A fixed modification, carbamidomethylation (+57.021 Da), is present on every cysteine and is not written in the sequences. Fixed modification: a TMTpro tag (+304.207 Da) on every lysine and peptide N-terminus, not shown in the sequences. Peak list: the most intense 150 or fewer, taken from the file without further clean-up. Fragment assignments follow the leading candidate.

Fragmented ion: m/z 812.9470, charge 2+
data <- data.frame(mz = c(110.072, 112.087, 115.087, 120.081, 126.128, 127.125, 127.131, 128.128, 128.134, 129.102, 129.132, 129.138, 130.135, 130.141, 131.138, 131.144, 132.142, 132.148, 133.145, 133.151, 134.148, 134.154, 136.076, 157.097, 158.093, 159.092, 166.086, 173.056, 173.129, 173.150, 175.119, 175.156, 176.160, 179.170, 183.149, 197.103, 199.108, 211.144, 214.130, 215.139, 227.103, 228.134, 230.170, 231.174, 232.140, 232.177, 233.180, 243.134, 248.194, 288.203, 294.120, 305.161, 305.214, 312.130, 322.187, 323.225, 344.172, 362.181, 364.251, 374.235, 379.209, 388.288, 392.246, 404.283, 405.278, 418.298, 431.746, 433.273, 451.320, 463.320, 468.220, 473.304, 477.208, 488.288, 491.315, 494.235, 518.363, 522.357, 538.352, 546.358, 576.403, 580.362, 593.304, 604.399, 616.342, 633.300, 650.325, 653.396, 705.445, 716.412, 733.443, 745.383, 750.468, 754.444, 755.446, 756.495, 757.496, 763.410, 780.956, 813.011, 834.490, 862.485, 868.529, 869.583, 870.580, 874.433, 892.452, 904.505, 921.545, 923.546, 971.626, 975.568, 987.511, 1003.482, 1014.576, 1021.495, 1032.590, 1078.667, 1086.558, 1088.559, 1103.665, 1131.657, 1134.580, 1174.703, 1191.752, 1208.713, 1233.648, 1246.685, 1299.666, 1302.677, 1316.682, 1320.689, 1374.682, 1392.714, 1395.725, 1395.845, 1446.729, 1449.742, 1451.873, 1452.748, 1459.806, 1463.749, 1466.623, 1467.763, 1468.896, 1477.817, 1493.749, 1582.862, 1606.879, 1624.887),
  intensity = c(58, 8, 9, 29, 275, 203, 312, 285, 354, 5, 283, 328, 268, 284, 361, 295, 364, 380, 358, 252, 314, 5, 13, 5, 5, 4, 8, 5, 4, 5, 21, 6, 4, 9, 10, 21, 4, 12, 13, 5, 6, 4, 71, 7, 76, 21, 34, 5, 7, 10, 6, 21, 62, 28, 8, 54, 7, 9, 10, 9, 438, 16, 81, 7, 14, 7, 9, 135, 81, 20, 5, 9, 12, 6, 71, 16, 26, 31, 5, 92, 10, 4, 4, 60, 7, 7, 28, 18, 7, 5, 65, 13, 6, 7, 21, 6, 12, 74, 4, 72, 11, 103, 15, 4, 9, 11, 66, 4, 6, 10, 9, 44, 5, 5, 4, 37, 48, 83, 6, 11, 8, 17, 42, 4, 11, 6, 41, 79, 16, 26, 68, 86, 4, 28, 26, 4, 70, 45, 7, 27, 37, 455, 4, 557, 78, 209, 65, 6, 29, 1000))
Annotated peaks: 166.086 y1 +F, 322.187 y2 +R, 379.209 y3 +G, 494.235 y4 +D, 593.304 y5 +V, 650.325 y6 +G, 763.410 y7 +L, 892.452 y8 +E, 1021.495 y9 +E, 1134.580 y10 +I, 1233.648 y11 +V, 392.246 b1 +S, 491.315 b2 +V, 604.399 b3 +I, 733.443 b4 +E, 862.485 b5 +E, 975.568 b6 +L, 1032.590 b7 +G, 1131.657 b8 +V, 1246.685 b9 +D, 1459.806 b11 +GR, 305.161 y2-NH3, 362.181 y3-NH3, 477.208 y4-NH3, 633.300 y6-NH3, 1003.482 y9-H2O, 473.304 b2-H2O, 1014.576 b7-H2O, 364.251 a1, 463.320 a2, 576.403 a3, 705.445 a4, 834.490 a5, 1103.665 a8, 1624.887 precursor, 112.087 immonium R-NH3, 120.081 immonium F, 305.214 whole tag, 126.128 reporter, 127.125 reporter, 127.131 reporter, 128.128 reporter, 128.134 reporter, 129.132 reporter, 129.138 reporter, 130.135 reporter, 130.141 reporter, 131.138 reporter, 131.144 reporter, 132.142 reporter, 132.148 reporter, 133.145 reporter, 133.151 reporter, 134.148 reporter, 134.154 reporter
Sequences that fit:
1. SVIEELGVDGRF, confident
Molecular formula: C66[13C]7H118N16[15N]2O23
Mass error: +0.1 ppm
Share of listed intensity explained: 70%
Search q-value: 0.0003
From protein: phenylalanine--tRNA ligase (LOC103050734, A0A9F2WCN6)
Position in protein: 155-166
Species: Python bivittatus
Neutral mass: 1623.879 Da
Order not shown by the fragments: none

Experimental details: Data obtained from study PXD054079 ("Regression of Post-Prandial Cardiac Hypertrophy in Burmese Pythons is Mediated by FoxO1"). The sample originates from Python bivittatus. Sample conditions: material: heart ventricle tissue; mixed: pooled feeding timepoints (TMT multiplex). Digest: trypsin. The measurements were made on Q Exactive HF-X. Peaks come from MaxQuant's processed lists, in which most multiply charged fragments are given as 1+.